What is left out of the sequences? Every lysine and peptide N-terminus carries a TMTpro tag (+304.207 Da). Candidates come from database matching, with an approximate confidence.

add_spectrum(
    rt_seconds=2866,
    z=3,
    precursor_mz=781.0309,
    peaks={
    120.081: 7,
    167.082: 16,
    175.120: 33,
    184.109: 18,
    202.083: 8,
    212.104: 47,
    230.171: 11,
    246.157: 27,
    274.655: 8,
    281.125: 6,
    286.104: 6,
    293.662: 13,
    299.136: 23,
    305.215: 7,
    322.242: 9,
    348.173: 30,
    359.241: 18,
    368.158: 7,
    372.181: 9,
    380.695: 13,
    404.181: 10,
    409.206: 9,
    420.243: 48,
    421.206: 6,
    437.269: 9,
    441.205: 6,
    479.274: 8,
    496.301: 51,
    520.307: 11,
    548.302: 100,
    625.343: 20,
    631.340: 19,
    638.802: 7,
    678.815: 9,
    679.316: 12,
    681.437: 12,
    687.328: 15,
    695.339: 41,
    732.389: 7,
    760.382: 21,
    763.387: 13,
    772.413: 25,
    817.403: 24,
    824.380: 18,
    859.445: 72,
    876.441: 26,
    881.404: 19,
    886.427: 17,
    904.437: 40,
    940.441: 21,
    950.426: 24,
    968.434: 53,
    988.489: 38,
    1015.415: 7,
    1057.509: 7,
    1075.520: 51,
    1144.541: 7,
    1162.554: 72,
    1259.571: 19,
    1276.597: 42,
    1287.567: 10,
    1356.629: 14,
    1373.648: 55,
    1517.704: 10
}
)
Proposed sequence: DQM(ox)EGSPNSSESFEHIAR
Assignment confidence: firm, 99%
Mods: oxidation on M3
Monoisotopic mass: 2340.0613 Da
Precursor mass error: +4.1 ppm
Intensity explained: 82%
Source protein: Protein PRRC2C (Prrc2c, Q3TLH4)
Species: Mus musculus
Precursor neutral mass: 2340.071 Da
Order not fixed by the main ion series: none
Assigned peaks: 120.081 (F immonium) | 175.120 (y1) | 184.109 (int. PN-CO) | 202.083 (int. NS) | 212.104 (int. PN) | 246.157 (y2) | 281.125 (int. SPN-H2O) | 299.136 (int. SPN) | 305.215 (cleaved tag) | 359.241 (y3) | 420.243 (b1) | 479.274 (y4-NH3) | 496.301 (y4) | 520.307 (a2) | 548.302 (b2) | 625.343 (y5) | 631.340 (b3-CH4SO) | 638.802 (y11^2+) | 678.815 (y12-NH3^2+) | 679.316 (y12-NH3^2+ 13C) | 687.328 (y12^2+) | 695.339 (b3) | 760.382 (b4-CH4SO) | 772.413 (y6) | 817.403 (b5-CH4SO) | 824.380 (b4) | 859.445 (y7) | 881.404 (b5) | 904.437 (b6-CH4SO) | 940.441 (a6) | 950.426 (b6-H2O) | 968.434 (b6) | 988.489 (y8) | 1057.509 (y9-H2O) | 1075.520 (y9) | 1144.541 (y10-H2O) | 1162.554 (y10) | 1259.571 (y11-NH3) | 1276.597 (y11) | 1356.629 (y12-NH3) | 1373.648 (y12) | 1517.704 (y14)

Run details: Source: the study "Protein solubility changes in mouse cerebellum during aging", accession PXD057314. This sample is of Mus musculus origin. Recorded for this sample: run type: fraction series; material: cerebellum; fraction: 20. Digested with trypsin. The mass spectrometer used was Orbitrap Exploris 480, with HCD as the fragmentation method.